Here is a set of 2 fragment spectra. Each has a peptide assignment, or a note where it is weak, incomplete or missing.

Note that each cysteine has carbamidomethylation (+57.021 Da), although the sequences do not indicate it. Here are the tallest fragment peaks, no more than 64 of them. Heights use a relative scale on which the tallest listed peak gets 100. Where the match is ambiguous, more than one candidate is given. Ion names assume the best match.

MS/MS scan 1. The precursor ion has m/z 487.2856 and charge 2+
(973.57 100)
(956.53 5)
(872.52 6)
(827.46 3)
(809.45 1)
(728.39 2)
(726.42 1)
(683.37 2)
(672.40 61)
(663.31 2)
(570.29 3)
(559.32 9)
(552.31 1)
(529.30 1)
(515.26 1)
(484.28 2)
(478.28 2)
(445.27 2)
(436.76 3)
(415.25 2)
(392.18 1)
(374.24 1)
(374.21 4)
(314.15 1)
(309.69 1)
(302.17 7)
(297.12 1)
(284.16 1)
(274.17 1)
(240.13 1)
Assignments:
m/z 374.24: y3 +QVK
m/z 445.27: y4 +A
m/z 559.32: y5 +N
m/z 672.40: y6 +L
m/z 872.52: y7 +K[Lactyl]
m/z 436.76: y7²⁺
m/z 302.17: b2 +TK[Lactyl]
m/z 415.25: b3 +L
m/z 529.30: b4 +N
m/z 728.39: b6 +AQ
m/z 827.46: b7 +V
m/z 284.16: b2-H2O
m/z 809.45: b7-H2O
m/z 274.17: a2
m/z 478.28: prec-H2O²⁺
m/z 973.57: prec
First choice: TK[Lactyl]LNAQVK
Confidence: 75%
Observed mass: 972.557 Da

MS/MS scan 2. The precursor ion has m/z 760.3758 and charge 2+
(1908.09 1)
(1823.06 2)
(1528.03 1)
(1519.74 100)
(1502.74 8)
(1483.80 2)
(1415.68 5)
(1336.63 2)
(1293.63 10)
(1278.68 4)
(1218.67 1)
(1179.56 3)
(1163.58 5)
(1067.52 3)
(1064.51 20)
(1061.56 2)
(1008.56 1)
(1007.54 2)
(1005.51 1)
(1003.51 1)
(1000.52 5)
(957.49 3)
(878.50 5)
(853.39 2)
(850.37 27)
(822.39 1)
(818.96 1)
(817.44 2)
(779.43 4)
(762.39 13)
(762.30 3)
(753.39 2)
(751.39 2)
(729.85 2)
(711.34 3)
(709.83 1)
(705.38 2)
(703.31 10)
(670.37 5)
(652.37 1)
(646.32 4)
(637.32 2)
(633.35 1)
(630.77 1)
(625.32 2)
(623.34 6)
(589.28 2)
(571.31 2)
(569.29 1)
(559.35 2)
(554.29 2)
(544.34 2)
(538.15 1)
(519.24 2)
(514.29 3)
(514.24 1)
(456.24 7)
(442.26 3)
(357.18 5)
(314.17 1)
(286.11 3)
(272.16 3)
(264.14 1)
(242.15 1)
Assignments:
m/z 703.31: y6
m/z 850.37: y7 +F
m/z 1064.51: y8 +K[hydroxyisobutyryl]
m/z 1163.58: y9 +V
m/z 646.32: y10²⁺ +Q
m/z 357.18: b3 +VEQ
m/z 456.24: b4 +V
m/z 670.37: b5 +K[hydroxyisobutyryl]
m/z 817.44: b6 +F
m/z 1003.51: b8 +DA
m/z 637.32: y10-H2O²⁺
m/z 652.37: b5-H2O
m/z 1519.74: prec
m/z 442.26: internal QVK[hydroxyisobutyryl]
First choice: VEQVK[hydroxyisobutyryl]FDALTM[Oxidation]H
Confidence: 90%
Elemental formula: C67H106N16O22S
Protein: Villin-1 (Vil1, Q62468)
Observed mass: 1518.737 Da
Specificity: one end was not made by the enzyme
Stretches of unproven order: V1-E2, D7-A8, L9-H12

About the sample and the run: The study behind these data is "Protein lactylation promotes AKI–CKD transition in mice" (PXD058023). Organism(s): Mus musculus. Proteins were subjected to digestion with trypsin. Spectrometer: timsTOF Pro. Note that fragments of known charge are reported as if singly charged.